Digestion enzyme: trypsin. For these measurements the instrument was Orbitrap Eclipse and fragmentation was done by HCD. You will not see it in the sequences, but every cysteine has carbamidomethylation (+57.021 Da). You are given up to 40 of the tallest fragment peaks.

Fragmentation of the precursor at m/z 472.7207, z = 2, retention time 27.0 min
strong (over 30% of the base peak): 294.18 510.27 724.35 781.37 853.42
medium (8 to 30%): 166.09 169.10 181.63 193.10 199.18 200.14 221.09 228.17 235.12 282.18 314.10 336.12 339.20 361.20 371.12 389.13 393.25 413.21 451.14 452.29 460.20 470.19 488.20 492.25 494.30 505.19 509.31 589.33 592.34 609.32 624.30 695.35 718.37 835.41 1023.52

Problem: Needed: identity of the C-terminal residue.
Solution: Residue: phenylalanine (F).

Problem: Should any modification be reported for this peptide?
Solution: No, none.

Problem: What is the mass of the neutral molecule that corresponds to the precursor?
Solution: The expression (m/z − 1.00728) × 2 evaluates to 943.427 Da.

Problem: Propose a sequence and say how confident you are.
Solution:
#1 YGDDTVKF [0.99]

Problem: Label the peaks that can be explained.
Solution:
166.09,y(1)
193.10,a(2)
221.09,b(2)
294.18,y(2)
336.12,b(3)
389.13,int. GDDT
393.25,y(3)
451.14,b(4)
494.30,y(4)
609.32,y(5)
724.35,y(6)
781.37,y(7)